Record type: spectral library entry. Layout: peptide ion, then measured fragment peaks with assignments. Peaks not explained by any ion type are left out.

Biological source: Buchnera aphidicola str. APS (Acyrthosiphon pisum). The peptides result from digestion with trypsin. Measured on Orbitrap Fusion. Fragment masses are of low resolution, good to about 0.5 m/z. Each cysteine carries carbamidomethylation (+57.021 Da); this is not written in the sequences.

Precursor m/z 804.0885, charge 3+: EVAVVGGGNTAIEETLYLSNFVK
120.2	48	immonium F
129.1	42	y1-H2O
201.1	72	a2
229.1	47	b2
246.2	48	y2
272.1	38	a3
282.1	38	b3-H2O
300.2	93	b3
381.1	46	b4-H2O
393.2	39	y3
399.2	76	b4
498.4	45	b5
594.4	86	y5
707.4	62	y6
870.6	100	y7
983.7	45	y8
Est. probability: 0.99

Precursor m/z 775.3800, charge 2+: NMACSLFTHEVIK
120.2	31	immonium F
129.2	74	y1-H2O
147.1	28	y1
218.1	66	a2
229.2	31	b2-NH3
243.2	23	y2-NH3
246.1	100	b2
300.2	29	b3-NH3
317.1	48	b3
341.3	42	y3-H2O
359.2	37	y3
488.3	28	y4
547.4	21	b5-NH3
617.4	27	y10++
625.4	37	y5
726.5	43	y6
766.6	29	parent-H2O++
873.6	44	y7
986.5	34	y8
1073.7	39	y9
1191.7	24	b10
1233.7	44	y10
1304.8	37	y11
Est. probability: 0.99